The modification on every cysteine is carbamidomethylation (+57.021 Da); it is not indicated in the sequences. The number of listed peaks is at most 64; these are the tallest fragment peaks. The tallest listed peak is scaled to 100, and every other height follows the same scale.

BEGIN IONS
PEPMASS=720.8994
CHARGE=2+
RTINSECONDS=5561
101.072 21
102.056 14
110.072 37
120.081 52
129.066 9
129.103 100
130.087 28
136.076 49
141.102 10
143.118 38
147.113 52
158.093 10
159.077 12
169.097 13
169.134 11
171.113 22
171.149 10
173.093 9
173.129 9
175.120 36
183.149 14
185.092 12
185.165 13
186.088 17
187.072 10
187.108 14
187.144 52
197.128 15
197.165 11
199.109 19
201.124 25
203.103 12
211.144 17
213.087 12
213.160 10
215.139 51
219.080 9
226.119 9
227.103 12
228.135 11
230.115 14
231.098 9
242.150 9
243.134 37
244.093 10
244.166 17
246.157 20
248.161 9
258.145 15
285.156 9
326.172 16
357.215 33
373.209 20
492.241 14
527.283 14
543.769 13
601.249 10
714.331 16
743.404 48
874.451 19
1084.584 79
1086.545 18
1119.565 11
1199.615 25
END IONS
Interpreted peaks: y1 +R (175.120); y2 +A (246.157); y7 (743.404); y8 +M (874.451); y10 +PI (1084.584); y11 +D (1199.615); b3 +KID (357.215); y1-NH3 (158.093); imm. E (102.056)
Matches:
1) KIDPIMPGTLEAR - almost certain
Calculated monoisotopic mass: 1439.7806 Da
Cleavages seen: 6 of 12
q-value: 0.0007
Protein's organism: Caenorhabditis elegans

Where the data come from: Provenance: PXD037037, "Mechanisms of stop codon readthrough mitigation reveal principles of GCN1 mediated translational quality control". The study covers Caenorhabditis elegans and Homo sapiens. Digestion of the proteins employed trypsin. The mass spectrometer used was Q Exactive HF, with HCD as the fragmentation method.